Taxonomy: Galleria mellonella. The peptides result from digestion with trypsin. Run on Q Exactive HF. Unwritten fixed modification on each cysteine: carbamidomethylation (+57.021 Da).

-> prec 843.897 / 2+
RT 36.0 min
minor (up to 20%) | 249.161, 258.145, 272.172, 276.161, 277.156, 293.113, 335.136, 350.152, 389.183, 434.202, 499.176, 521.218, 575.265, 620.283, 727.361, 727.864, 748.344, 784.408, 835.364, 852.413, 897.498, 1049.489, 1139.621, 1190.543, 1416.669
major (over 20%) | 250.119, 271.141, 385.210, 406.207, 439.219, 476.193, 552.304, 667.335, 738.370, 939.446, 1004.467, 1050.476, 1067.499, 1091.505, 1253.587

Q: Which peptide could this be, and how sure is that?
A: VGNYWQSNADLYEK (confident)

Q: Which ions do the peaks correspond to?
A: y8 at 939.45; y10 at 1253.59; b3 at 271.14; a4 at 406.21; y9-NH3 at 1050.48; y9 at 1067.50; y4 at 552.30; y3 at 439.22; y5 at 667.34; y6 at 738.37; internal LY-CO at 249.16; internal LY at 277.16; internal GNY at 335.14; y2-H2O at 258.15; y9-H2O at 1049.49; internal YW at 350.15; b6 at 748.34; y2 at 276.16; b4 at 434.20; internal YE at 293.11; y7 at 852.41; b5 at 620.28; internal GNYW at 521.22

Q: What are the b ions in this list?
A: b3, b4, b5 and b6.

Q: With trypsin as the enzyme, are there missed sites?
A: None were missed.

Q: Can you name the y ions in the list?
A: y2, y3, y4, y5, y6, y7, y8, y9 and y10.

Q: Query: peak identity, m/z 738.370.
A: m/z 738.370, ion y6, the last 6 residues (ADLYEK), charge 1+.